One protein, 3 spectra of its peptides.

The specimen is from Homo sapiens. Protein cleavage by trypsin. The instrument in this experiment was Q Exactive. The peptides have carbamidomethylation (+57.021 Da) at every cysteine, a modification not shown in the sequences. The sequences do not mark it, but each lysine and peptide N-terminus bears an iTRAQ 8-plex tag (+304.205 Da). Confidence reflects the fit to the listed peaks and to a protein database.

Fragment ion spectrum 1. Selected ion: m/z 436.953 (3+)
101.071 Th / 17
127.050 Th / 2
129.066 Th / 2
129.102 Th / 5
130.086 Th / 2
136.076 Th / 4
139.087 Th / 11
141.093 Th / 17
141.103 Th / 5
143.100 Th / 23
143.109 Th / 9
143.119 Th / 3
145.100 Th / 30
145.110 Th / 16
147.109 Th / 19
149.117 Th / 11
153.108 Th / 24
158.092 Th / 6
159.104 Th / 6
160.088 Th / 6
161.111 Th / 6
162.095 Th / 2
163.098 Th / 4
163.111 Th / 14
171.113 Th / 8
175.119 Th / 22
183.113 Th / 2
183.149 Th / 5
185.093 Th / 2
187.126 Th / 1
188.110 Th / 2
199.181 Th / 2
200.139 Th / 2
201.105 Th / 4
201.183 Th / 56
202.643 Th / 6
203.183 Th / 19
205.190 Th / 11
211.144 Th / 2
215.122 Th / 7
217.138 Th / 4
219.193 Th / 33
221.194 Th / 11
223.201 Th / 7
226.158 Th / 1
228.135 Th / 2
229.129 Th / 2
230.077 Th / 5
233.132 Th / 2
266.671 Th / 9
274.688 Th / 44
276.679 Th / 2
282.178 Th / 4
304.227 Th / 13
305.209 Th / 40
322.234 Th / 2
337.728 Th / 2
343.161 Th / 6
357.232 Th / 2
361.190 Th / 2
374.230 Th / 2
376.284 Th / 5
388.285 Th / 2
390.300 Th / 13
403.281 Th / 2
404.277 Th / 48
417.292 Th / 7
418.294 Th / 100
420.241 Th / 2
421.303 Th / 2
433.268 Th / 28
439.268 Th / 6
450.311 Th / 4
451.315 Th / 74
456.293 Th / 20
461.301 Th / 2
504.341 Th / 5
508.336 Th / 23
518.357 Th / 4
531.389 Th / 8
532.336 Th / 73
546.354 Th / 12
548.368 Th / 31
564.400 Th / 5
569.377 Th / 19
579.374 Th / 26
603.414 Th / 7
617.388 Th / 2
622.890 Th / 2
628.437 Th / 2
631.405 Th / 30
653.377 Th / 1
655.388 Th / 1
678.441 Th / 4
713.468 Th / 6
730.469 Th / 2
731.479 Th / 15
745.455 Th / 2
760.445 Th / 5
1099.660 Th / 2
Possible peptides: {"VQVVAGK": "secure, 99%"}
Fragment annotation: 451.315 y1, 226.158 y1++, 508.336 y2, 579.374 y3, 678.441 y4, 404.277 b1, 532.336 b2, 631.405 b3, 730.469 b4, 376.284 a1, 504.341 a2, 603.414 a3, 101.071 Imm-Q, 305.209 tag ion

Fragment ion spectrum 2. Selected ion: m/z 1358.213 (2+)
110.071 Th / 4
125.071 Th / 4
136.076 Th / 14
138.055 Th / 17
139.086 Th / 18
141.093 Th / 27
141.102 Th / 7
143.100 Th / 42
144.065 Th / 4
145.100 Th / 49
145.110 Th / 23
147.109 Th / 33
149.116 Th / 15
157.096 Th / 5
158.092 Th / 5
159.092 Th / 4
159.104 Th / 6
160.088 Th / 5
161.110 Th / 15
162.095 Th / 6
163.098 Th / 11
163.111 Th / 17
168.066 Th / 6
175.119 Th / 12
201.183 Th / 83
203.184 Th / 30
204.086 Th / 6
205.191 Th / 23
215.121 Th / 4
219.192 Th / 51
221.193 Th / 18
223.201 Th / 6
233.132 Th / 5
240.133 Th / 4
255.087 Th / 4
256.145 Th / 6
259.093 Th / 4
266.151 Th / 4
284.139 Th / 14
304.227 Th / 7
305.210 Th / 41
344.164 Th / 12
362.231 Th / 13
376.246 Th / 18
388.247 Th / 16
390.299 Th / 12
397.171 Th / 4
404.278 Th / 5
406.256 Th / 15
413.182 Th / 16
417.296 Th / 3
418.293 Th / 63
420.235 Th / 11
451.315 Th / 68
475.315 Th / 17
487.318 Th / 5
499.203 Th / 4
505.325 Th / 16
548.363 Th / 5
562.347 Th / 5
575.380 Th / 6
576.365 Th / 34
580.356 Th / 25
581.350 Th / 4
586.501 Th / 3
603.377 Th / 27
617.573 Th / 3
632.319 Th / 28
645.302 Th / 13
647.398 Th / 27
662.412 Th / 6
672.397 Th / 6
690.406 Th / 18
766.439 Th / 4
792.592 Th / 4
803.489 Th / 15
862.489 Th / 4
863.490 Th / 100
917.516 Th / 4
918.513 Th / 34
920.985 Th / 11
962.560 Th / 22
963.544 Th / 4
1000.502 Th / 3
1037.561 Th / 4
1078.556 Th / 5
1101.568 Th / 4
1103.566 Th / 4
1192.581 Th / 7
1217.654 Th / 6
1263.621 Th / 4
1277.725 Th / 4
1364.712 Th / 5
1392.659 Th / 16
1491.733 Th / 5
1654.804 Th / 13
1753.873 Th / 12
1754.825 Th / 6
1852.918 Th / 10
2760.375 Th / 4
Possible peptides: {"LGQSLDCNAEVYVVPWEK": "secure, 99%"}
Fragment annotation: 451.315 y1, 580.356 y2, 766.439 y3, 863.490 y4, 962.560 y5, 418.293 b1, 475.315 b2, 603.377 b3, 690.406 b4, 803.489 b5, 918.513 b6, 1078.556 b7, 1192.581 b8, 1263.621 b9, 1392.659 b10, 1491.733 b11, 1654.804 b12, 1753.873 b13, 1852.918 b14, 562.347 y2-H2O, 672.397 b4-H2O, 390.299 a1, 575.380 a3, 662.412 a4, 413.182 internal PWE, 136.076 Imm-Y, 159.092 Imm-W, 305.210 tag ion

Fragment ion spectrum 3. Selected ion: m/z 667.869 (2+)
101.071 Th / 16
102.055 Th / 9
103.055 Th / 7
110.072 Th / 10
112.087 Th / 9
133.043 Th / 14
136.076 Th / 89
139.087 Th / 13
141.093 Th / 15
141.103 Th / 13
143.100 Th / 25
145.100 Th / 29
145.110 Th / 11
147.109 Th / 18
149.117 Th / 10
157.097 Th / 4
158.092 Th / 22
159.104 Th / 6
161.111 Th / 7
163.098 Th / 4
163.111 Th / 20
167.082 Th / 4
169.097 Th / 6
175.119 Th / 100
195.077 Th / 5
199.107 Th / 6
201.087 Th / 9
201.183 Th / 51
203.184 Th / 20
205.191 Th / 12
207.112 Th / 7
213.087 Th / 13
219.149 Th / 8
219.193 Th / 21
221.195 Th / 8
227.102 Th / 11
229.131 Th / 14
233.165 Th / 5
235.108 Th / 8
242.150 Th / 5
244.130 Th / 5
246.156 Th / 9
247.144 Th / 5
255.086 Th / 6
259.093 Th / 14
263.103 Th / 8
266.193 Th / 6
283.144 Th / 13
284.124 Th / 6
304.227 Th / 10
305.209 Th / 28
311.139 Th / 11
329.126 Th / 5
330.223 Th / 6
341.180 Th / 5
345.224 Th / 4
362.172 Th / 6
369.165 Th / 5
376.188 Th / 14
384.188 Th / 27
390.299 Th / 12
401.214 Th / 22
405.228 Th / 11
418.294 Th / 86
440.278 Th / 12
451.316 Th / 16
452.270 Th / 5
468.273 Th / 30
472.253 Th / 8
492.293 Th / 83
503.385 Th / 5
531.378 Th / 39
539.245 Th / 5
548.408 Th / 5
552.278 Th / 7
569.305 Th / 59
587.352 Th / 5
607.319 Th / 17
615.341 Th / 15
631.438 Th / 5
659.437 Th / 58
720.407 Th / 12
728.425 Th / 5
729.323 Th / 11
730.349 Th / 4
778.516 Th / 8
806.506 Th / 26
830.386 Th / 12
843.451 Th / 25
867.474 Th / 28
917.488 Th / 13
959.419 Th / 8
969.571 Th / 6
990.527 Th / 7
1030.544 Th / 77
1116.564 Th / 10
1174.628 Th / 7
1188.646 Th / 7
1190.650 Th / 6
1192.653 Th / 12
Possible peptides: {"YFIDFVAR": "secure, 99%"}
Fragment annotation: 175.119 y1, 246.156 y2, 345.224 y3, 492.293 y4, 607.319 y5, 720.407 y6, 867.474 y7, 468.273 b1, 615.341 b2, 728.425 b3, 843.451 b4, 990.527 b5, 158.092 y1-NH3, 229.131 y2-NH3, 440.278 a1, 587.352 a2, 362.172 internal DFV, 376.188 internal FID, 112.087 Imm-R-NH3, 136.076 Imm-Y

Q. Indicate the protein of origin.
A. Kininogen-1 (KNG1, P01042).

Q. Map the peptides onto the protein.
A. VQVVAGK (309-315), YFIDFVAR (317-324), LGQSLDCNAEVYVVPWEK (345-362).

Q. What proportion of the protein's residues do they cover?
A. Residues covered: 33; residues in the protein: 644; coverage: 5%.